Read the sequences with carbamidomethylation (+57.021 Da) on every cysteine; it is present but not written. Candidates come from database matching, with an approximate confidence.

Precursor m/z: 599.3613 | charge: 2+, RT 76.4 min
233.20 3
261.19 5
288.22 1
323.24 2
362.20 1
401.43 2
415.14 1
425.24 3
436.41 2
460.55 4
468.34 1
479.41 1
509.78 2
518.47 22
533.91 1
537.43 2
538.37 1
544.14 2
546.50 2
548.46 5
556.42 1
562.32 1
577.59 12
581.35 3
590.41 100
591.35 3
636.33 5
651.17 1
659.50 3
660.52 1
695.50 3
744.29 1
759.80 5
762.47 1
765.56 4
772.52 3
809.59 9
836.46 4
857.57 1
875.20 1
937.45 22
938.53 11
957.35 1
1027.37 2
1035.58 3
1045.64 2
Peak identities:
- y3+, 323.24
- y6+, 636.33
- y7+, 765.56
- y8+, 836.46
- y9+, 937.45
- b2+, 261.19
- b10+, 1045.64
- a2+, 233.20
- p-H2O++, 590.41
- y9+ isotope, 938.53
Peptide matches:
* LFTAESLIGLK[Label:13C(6)] [0.99]
Modifications: a heavy SILAC label on K11
Molecular formula: C50[13C]6H94N12O16
Calculated mass: 1196.7112 Da
Precursor mass error: -2.6 ppm
Bond coverage: 6 of 10
Taxon: Mus musculus
Order taken from the database: L1-F2, S6-I8, G9-L10

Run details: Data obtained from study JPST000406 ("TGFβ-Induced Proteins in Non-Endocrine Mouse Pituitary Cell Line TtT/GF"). The specimen is from Mus musculus. Sample details: strain: TtT/GF; material: cultured cells; silac mix: vehicle (light) and TGFβ (heavy); fraction: fraction 10. The peptides result from digestion with trypsin. Acquired on LTQ Orbitrap. Fragment m/z values are accurate only to about 0.5.